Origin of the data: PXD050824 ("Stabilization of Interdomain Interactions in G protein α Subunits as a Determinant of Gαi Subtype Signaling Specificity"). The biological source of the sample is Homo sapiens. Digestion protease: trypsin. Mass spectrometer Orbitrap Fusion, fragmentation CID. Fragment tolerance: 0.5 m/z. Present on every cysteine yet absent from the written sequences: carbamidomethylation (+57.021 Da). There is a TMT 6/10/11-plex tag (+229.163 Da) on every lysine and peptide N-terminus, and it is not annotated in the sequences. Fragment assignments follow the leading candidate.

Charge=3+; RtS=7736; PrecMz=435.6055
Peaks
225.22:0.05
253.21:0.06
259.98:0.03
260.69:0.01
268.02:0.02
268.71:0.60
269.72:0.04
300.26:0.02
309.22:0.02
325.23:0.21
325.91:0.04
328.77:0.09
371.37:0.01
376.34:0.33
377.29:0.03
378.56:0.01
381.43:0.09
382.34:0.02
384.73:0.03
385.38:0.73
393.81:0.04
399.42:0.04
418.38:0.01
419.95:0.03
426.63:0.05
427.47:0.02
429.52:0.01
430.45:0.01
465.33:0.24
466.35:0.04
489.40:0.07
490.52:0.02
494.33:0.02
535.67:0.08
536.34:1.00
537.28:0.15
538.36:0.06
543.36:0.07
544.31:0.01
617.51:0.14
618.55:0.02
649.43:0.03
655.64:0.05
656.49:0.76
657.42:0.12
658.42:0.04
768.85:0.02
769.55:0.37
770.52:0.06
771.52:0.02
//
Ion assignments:
376.34 → y1
536.34 → y2
268.71 → y2^2
649.43 → y3
325.23 → y3^2
543.36 → b3
656.49 → b4
328.77 → b4^2
769.55 → b5
385.38 → b5^2
465.33 → b6^2
377.29 → y1 isotope
537.28 → y2 isotope
544.31 → b3 isotope
657.42 → b4 isotope
770.52 → b5 isotope
Proposed sequence: IAELLCK - 95%
PTMs: only the fixed ones
Molecular formula: C53[13C]8H107N11[15N]2O15S
Calculated monoisotopic mass: 1303.7939 Da
Precursor error: +0.6 ppm
Explained intensity: 80%
Cleavages seen: 4 of 6
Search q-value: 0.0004
Precursor neutral mass: 1303.795 Da
Residues whose order the peaks leave open: I1-E3